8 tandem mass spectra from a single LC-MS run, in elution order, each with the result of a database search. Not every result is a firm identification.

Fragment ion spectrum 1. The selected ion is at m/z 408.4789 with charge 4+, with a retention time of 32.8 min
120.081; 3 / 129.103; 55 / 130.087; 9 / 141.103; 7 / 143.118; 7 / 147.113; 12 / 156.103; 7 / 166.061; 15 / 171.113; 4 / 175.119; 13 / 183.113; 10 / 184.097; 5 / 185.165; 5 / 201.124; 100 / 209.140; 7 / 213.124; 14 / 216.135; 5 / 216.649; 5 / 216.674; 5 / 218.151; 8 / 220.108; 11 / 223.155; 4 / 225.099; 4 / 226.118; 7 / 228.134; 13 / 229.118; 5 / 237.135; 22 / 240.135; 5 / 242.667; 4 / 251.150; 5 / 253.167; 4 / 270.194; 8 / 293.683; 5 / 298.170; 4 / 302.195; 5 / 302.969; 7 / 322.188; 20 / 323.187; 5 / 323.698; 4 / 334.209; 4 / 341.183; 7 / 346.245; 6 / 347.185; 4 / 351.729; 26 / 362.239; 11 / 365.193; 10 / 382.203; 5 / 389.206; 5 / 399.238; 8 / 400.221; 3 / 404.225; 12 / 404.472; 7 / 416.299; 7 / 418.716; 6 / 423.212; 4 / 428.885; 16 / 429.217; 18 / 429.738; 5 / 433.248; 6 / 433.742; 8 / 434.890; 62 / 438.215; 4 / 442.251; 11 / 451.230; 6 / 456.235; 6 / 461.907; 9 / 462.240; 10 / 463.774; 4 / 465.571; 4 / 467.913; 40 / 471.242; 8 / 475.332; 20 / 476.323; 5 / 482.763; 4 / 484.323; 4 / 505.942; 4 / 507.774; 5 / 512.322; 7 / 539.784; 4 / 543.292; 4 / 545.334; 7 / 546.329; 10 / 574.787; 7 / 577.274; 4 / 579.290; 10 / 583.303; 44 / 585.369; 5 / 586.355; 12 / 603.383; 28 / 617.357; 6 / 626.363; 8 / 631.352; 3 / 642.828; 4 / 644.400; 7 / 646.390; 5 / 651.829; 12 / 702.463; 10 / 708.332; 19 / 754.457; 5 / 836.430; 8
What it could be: {"LRELNKEMAAEKAK": "secure, 99%"}
Peak identities: 129.103 y_1-H2O, 130.087 y_1-NH3, 147.113 y_1, 201.124 y_2-NH3, 218.151 y_2, 253.167 b_2-NH3, 270.194 b_2, 341.183 y_12++++, 346.245 y_3, 382.203 b_3-NH3, 399.238 b_3, 400.221 AAEK internal, 404.225 p-NH3++++, 404.472 p-NH3++++ iso1, 429.217 b_11+++, 433.248 b_7-H2O++, 433.742 b_7-NH3++, 442.251 b_7++, 484.323 a_4, 507.774 b_8++, 512.322 b_4, 543.292 b_9++, 546.329 y_5, 617.357 y_6, 626.363 b_5, 754.457 b_6
Probable second peptide in the scan: DLVHSNKKEQEFR, charge 4, m/z 408.21; its peaks: 175.119 y_1, 229.118 b_2, 322.188 y_2, 451.230 y_3, 579.290 y_4, 708.332 y_5, 836.430 y_6

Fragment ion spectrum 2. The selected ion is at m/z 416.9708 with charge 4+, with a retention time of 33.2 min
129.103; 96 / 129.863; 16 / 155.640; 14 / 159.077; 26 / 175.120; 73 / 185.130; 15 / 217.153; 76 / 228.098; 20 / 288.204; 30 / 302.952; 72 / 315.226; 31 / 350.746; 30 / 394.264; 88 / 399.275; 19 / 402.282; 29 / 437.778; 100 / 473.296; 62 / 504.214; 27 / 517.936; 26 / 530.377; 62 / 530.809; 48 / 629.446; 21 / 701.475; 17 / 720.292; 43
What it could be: {"KMDETDASSAVKVKR": "secure, 99%"}
Peak identities: 159.077 AS internal, 175.120 y_1, 315.226 y_5++, 350.746 y_6++, 394.264 y_7++, 402.282 y_3, 437.778 y_8++, 473.296 y_9++, 504.214 b_4, 530.377 y_4, 530.809 y_10++, 629.446 y_5, 720.292 b_6

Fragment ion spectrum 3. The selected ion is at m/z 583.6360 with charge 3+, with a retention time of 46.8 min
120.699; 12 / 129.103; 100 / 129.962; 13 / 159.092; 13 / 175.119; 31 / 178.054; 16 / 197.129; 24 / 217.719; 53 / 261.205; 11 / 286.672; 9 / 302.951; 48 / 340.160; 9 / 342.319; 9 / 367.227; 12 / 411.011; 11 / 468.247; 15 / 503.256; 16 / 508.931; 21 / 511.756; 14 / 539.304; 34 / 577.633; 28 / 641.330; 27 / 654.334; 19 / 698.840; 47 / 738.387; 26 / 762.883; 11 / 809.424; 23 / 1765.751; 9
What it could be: {"[-17.0265]-QIKDLEQEKDHLNR": "probable, 90%"}
Peak identities: 175.119 y_1, 197.129 a_2, 468.247 b_4, 508.931 y_12+++, 511.756 y_8-NH3++, 539.304 y_4, 577.633 p-H2O+++, 641.330 y_10++, 654.334 y_5, 698.840 y_11++, 762.883 y_12++

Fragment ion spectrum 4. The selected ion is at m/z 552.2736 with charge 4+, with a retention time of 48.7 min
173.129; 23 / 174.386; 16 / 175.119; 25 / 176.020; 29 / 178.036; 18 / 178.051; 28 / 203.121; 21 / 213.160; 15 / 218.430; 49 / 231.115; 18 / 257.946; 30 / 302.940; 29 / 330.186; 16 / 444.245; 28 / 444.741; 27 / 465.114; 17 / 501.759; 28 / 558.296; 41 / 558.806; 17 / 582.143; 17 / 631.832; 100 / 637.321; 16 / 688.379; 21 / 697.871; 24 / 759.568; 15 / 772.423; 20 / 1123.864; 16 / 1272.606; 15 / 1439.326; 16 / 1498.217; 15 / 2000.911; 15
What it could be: {"TVEEEDQIFLDGQENKRR": "probable, 90%"}
Peak identities: 173.129 a_2, 175.119 y_1, 444.245 y_7++, 501.759 y_8++, 558.296 y_9++, 631.832 y_10++, 688.379 y_11++

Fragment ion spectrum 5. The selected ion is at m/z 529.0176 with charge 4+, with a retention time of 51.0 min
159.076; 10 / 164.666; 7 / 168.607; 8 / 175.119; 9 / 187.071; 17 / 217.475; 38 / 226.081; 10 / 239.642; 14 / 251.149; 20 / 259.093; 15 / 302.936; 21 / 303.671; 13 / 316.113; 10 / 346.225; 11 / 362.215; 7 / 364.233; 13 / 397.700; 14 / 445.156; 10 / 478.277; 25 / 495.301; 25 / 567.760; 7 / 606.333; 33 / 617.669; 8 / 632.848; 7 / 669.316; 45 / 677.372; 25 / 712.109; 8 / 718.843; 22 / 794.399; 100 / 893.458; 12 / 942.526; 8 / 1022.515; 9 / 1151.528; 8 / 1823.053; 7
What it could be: {"HLLNQAVGEEEVPKC[+57.0215]SFR": "secure, 99%"}
Peak identities: 159.076 GE-CO internal, 175.119 y_1, 187.071 GE internal, 239.642 b_4++, 251.149 b_2, 259.093 EE internal, 303.671 b_5++, 316.113 GEE internal, 346.225 b_3-H2O, 364.233 b_3, 397.700 y_6++, 445.156 GEEE internal, 478.277 b_4, 567.760 y_9-NH3++, 606.333 b_5, 669.316 y_11++, 677.372 b_6, 718.843 y_12++, 794.399 y_6, 893.458 y_7, 1022.515 y_8

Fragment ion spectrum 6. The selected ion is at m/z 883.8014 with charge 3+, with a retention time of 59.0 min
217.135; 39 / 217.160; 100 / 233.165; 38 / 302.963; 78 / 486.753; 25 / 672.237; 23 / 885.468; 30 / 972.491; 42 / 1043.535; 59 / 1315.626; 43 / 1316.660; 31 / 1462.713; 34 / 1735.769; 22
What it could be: {"FLKGQKDVSALFGGSAASGFHQQLR": "uncertain, 60%"}
Peak identities: 233.165 a_2, 486.753 y_8++, 885.468 y_7, 972.491 y_8, 1043.535 y_9, 1462.713 y_14

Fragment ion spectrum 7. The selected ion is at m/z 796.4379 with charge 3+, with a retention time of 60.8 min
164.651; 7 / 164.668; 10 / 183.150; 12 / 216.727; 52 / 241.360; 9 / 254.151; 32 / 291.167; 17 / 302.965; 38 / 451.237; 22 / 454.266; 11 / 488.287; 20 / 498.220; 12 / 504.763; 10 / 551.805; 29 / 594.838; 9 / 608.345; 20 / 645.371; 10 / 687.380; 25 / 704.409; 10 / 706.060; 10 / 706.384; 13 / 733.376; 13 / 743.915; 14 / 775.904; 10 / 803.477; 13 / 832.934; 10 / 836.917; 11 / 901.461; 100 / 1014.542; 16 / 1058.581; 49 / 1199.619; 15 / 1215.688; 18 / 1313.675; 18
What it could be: {"ASIPLKDIHVNGQLPAAEEISGK": "probable, 90%"}
Peak identities: 254.151 b_3-H2O, 291.167 y_3, 451.237 y_9++, 454.266 PLKD internal, 488.287 b_9++, 498.220 PAAEE internal, 594.838 b_11++, 687.380 b_13++, 704.409 PLKDIH internal, 733.376 y_7, 743.915 b_14++, 901.461 y_9, 1014.542 y_10, 1058.581 y_20++, 1199.619 y_12, 1313.675 y_13

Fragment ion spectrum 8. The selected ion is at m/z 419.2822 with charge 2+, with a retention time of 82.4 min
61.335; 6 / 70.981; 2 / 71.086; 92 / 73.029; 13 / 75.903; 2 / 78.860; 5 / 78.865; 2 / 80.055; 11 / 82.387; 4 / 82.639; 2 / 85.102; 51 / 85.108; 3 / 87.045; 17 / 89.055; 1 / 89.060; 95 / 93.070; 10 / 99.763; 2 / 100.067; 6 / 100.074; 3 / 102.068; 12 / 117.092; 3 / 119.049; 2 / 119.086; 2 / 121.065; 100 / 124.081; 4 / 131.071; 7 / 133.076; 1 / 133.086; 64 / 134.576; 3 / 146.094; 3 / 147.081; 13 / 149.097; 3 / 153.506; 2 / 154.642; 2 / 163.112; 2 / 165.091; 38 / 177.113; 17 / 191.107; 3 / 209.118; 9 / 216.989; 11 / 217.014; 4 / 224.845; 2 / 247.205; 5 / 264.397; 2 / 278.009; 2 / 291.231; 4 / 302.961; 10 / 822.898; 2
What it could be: {"VGVIPPKK": "uncertain, 60%"}
Peak identities: no ion series assigned

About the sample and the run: The sample derives from Homo sapiens. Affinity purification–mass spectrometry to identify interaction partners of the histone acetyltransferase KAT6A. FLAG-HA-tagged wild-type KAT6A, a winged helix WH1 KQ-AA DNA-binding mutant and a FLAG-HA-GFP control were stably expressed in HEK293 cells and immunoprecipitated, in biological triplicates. Proteolysis: trypsin. Fragmentation was carried out by HCD, with Q Exactive HF as the instrument.